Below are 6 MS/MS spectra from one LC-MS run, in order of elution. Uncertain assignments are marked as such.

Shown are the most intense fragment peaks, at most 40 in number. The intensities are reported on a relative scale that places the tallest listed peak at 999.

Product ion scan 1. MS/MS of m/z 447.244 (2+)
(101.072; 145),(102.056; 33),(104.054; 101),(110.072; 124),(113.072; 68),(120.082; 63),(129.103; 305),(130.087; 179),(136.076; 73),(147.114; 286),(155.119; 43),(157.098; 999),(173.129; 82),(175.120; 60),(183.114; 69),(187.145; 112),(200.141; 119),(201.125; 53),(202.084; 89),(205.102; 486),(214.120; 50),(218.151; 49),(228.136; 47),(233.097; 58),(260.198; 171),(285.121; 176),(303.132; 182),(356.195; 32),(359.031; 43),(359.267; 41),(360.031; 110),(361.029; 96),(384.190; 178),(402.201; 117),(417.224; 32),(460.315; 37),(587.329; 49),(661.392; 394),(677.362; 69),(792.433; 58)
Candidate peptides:
  TMSNTVIK	confident
Modified residues: none
Molecular formula: C37H68N10O13S
Bond coverage: 6 of 7
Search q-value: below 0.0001
From protein: I-AAA protease (YME1, A0A1D8PME0)
Organism: Candida albicans
Measured neutral mass: 892.473 Da
Fragment assignments:
  104.054 Imm-M
  129.103 y1-H2O
  130.087 y1-NH3
  147.114 y1
  205.102 a2
  233.097 b2
  260.198 y2
  285.121 SNT-H2O internal
  303.132 SNT internal
  359.267 y3
  402.201 SNTV internal
  460.315 y4
  661.392 y6
  792.433 y7

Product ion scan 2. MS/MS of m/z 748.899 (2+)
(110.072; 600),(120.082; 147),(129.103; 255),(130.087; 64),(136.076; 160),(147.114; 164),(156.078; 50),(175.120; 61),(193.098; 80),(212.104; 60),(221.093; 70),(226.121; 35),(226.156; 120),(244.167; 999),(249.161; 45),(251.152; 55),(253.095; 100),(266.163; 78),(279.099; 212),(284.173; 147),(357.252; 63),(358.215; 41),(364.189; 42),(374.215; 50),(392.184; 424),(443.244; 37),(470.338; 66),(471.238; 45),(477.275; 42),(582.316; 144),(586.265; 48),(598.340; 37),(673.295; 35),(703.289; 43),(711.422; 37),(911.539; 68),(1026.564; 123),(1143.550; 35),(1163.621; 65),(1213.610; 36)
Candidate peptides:
  GYIHDSIINSLHK	confident
Modified residues: none
Molecular formula: C67H105N19O20
Bond coverage: 9 of 12
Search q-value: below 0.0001
From protein: ATP-dependent RNA helicase MSS116, mitochondrial (MSS116, Q5APM7)
Organism: Candida albicans
Measured neutral mass: 1495.783 Da
Fragment assignments:
  110.072 Imm-H
  129.103 y1-H2O
  130.087 y1-NH3
  136.076 Imm-Y
  147.114 y1
  193.098 a2
  221.093 b2
  266.163 y2-H2O
  284.173 y2
  443.244 a4
  471.238 b4
  582.316 y10++
  586.265 b5
  598.340 y5
  673.295 b6
  711.422 y6
  911.539 y8
  1026.564 y9
  1163.621 y10

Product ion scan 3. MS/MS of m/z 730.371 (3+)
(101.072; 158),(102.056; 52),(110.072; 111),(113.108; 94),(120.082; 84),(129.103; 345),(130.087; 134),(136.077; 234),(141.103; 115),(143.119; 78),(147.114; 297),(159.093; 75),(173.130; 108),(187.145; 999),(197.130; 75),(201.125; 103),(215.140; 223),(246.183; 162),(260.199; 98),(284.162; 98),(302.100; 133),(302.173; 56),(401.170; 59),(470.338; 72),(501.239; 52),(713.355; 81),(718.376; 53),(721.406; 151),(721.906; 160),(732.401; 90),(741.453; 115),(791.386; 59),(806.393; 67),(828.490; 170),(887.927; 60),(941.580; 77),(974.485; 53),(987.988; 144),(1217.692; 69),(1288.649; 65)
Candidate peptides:
  TLSLYWHDAKEDENIQVK	confident
Modified residues: none
Molecular formula: C98H149N25O32
Bond coverage: 9 of 17
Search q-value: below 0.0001
From protein: DUF2470 domain-containing protein (CAALFM_CR05860WA, Q59PT7)
Organism: Candida albicans
Measured neutral mass: 2188.091 Da
Fragment assignments:
  101.072 Imm-Q
  102.056 Imm-E
  110.072 Imm-H
  129.103 y1-H2O
  130.087 y1-NH3
  136.077 Imm-Y
  147.114 y1
  159.093 Imm-W
  173.130 LS-CO internal
  187.145 a2
  197.130 b2-H2O
  201.125 LS internal
  215.140 b2
  246.183 y2
  284.162 b3-H2O
  302.173 b3
  713.355 y12++
  806.393 y13++
  887.927 y14++
  974.485 y8
  987.988 y16++
  1288.649 y11

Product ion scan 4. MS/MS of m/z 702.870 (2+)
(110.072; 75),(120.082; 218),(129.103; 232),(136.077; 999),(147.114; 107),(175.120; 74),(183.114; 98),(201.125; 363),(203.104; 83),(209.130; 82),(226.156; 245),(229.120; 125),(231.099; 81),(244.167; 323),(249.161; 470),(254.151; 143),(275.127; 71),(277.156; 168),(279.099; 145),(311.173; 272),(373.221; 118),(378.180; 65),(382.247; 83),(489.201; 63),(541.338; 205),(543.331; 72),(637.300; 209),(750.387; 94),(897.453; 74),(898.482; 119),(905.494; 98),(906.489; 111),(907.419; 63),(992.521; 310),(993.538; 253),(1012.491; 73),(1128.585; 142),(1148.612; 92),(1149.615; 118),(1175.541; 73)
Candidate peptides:
  YLTEEDLPSLPK	probable
Modified residues: none
Molecular formula: C64H101N13O22
Bond coverage: 4 of 11
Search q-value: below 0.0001
From protein: ATP-binding cassette glutathione S-conjugate transporter (YCF1, A0A1D8PR42)
Organism: Candida albicans
Measured neutral mass: 1403.725 Da
Fragment assignments:
  129.103 y1-H2O
  136.077 Imm-Y
  147.114 y1
  226.156 y2-H2O
  244.167 y2
  249.161 a2
  277.156 b2
  541.338 y5
  1128.585 y10
Apparently also in the isolation window: EVYDFLSTAC[+57.0215]AK, 2+, precursor 702.33. Ions: b2 229.120, y3 378.180, y6 637.300, y7 750.387, y8 897.453, y10 1175.541

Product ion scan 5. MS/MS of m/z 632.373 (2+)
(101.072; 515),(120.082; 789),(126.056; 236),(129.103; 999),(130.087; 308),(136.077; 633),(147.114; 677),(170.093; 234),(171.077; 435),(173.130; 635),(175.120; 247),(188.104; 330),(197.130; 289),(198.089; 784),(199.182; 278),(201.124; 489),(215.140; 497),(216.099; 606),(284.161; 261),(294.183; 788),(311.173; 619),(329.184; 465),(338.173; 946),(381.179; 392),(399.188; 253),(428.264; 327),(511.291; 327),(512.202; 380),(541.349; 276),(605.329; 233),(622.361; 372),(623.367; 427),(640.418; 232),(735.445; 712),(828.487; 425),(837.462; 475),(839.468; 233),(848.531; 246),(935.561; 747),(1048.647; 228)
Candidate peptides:
  QSISIINTIFK	confident
Modified residues: none
Molecular formula: C58H98N14O17
Bond coverage: 7 of 10
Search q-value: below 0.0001
From protein: Uncharacterized protein (CAALFM_C203450WA, A0A1D8PGU5)
Organism: Candida albicans
Measured neutral mass: 1262.731 Da
Fragment assignments:
  101.072 a1
  120.082 Imm-F
  129.103 y1-H2O
  130.087 y1-NH3
  147.114 y1
  173.130 SI-CO internal
  188.104 a2
  197.130 TI-H2O internal
  198.089 b2-H2O
  201.124 SI internal
  215.140 TI internal
  216.099 b2
  294.183 y2
  311.173 b3-H2O
  329.184 b3
  399.188 b4-NH3
  511.291 b5-H2O
  605.329 y5-NH3
  622.361 y5
  623.367 precursor-H2O++
  735.445 y6
  839.468 b8-H2O
  848.531 y7
  935.561 y8
  1048.647 y9

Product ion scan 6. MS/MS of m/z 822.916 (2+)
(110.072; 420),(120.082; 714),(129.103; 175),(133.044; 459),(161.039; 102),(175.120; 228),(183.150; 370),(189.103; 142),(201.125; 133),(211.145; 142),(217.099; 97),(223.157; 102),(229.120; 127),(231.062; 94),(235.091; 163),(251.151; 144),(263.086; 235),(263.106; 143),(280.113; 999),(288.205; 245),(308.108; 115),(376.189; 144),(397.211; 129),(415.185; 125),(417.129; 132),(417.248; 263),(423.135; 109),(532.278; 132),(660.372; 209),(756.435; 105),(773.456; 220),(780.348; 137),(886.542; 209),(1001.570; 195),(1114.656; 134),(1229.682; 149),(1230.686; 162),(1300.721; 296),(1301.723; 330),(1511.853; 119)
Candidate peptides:
  FDIVQLFTEEEFK	possible
Measured neutral mass: 1643.817 Da
Fragment assignments:
  120.082 Imm-F
  129.103 y1-H2O
  263.106 b2
  376.189 b3

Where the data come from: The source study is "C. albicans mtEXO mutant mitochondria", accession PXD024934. Source species: Candida albicans. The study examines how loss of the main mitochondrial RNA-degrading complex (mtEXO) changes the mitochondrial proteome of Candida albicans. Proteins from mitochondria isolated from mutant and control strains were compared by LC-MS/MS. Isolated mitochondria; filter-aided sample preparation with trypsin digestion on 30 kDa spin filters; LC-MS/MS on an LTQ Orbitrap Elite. Sample details: material: isolated mitochondria; extract: FASP trypsin digest. enzyme=trypsin. For these measurements the instrument was LTQ Orbitrap Elite and fragmentation was done by HCD.